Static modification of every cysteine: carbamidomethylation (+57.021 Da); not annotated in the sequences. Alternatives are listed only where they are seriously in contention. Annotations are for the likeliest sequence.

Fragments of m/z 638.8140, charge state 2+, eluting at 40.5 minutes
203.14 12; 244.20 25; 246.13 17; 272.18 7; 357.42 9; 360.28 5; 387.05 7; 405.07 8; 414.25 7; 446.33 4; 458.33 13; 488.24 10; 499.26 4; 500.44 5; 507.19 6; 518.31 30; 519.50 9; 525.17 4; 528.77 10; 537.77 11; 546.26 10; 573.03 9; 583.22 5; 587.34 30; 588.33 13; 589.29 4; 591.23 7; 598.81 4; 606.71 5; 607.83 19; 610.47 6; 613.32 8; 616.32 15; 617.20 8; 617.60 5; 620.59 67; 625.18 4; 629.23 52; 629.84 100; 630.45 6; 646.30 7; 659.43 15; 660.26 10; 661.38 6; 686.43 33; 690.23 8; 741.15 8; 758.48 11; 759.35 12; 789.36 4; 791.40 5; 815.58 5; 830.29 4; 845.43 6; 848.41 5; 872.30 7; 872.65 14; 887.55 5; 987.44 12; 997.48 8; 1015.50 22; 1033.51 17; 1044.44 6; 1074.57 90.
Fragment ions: 244.20: y2 +PK; 357.42: y3 +L; 458.33: y4 +T; 587.34: y5 +E; 686.43: y6 +V; 815.58: y7 +E; 872.65: y8 +G; 987.44: y9 +D; 1074.57: y10 +S; 537.77: y10²⁺; 203.14: b2 +TT; 405.07: b4 +SD; 591.23: b6 +GE; 690.23: b7 +V; 1033.51: b10 +ETL; 528.77: y10-H2O²⁺; 272.18: b3-H2O; 1015.50: b10-H2O; 791.40: a8; 629.84: prec-H2O²⁺
First choice: TTSDGEVETLPK
Conf.: confident
Alternative assignments: none close
PTMs: none; Molecular formula: C53H89N13O23; Matched intensity: 49%; Protein match: RNA helicase (AB1Y20_017704, A0AB34JP82); Order not fixed by the main ion series: P11-K12

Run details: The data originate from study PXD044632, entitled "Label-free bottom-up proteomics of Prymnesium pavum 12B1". Sample species: Prymnesium parvum. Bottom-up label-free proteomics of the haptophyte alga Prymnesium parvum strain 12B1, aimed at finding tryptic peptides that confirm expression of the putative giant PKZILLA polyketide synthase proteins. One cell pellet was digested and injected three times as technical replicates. Recorded for this sample: strain: 12B1; material: lyophilized cell pellet; extract: tryptic peptides (urea/SDS lysate). Proteolytic enzyme: trypsin. Instrument: Orbitrap Fusion, CID. The fragment scans are low resolution (about ±0.5 m/z).